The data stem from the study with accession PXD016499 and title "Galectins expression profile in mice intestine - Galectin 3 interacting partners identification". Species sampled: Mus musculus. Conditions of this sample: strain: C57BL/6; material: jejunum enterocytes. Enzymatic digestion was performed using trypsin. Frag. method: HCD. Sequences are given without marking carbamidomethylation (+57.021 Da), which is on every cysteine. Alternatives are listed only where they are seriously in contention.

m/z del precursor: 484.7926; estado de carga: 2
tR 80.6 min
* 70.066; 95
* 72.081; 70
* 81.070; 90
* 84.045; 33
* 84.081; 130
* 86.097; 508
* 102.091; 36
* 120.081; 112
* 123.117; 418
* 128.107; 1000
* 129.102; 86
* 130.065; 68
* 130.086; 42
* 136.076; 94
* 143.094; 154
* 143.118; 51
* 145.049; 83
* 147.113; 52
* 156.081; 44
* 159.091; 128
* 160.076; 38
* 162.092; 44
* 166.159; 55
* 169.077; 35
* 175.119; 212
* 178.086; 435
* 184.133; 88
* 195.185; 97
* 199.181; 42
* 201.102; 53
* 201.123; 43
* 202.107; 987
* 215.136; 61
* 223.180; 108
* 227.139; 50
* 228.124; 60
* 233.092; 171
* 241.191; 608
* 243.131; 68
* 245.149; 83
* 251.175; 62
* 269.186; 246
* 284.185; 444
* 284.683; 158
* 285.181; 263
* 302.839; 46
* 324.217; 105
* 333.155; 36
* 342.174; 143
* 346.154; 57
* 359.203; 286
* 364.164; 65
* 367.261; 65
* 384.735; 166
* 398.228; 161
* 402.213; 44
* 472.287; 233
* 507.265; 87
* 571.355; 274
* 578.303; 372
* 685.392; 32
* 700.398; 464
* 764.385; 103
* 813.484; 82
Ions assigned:
- y(1) +R, 175.119
- y(3) +PS, 359.203
- y(4) +I, 472.287
- y(5) +V, 571.355
- y(6) +E, 700.398
- y(7) +L, 813.484
- b(2) +[Acetyl]-LL, 269.186
- b(3) +E, 398.228
- y(3)-NH3, 342.174
- b(2)-H2O, 251.175
- a(1), 128.107
- a(2), 241.191
- int(LE), 243.131
- Imm-P, 70.066
- Imm-V, 72.081
- Imm-E-H2O, 84.045
- Imm-L/I, 86.097
Proposed sequence: [Acetyl]-LLEVIPSR
Estimated probability: 85%
Runners-up: something unlisted (15%)
Modified residues: acetylation on the N-terminus
Error: +0.4 ppm
Share of listed intensity explained: 43%
Backbone bonds with an ion: 6 of 7